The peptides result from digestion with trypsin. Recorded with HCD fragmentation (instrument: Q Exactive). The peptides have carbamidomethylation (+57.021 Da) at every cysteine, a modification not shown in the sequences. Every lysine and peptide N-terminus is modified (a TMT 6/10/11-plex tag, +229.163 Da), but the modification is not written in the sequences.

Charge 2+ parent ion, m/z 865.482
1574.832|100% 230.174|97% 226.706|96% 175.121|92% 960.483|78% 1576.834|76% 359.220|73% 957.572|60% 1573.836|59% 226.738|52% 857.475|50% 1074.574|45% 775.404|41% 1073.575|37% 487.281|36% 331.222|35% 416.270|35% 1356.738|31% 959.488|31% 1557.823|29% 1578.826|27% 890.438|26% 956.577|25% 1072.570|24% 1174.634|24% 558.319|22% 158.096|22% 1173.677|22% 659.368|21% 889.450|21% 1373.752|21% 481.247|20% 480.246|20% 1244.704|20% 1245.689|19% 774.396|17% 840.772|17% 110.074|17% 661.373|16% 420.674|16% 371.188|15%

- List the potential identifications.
  * EQATDNAILEQIR | 0.99

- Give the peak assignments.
  175.121 y1 +R; 416.270 y3 +QI; 956.577 y8; 359.220 b1 +E; 487.281 b2 +Q; 558.319 b3 +A; 659.368 b4 +T; 774.396 b5 +D; 959.488 b7 +NA; 1072.570 b8 +I; 158.096 y1-17; 331.222 a1; 230.174 tag ion

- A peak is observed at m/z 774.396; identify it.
  At m/z 774.396 the ion is b5, which denotes the first 5 residues (EQATD), charge 1+.

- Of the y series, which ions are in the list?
  y1, y3 and y8.

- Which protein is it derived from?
  Trigger factor-like protein TIG, Chloroplastic (TIG, Q8S9L5), residues 400 to 412; the same sequence is also encoded elsewhere (other genes: 1).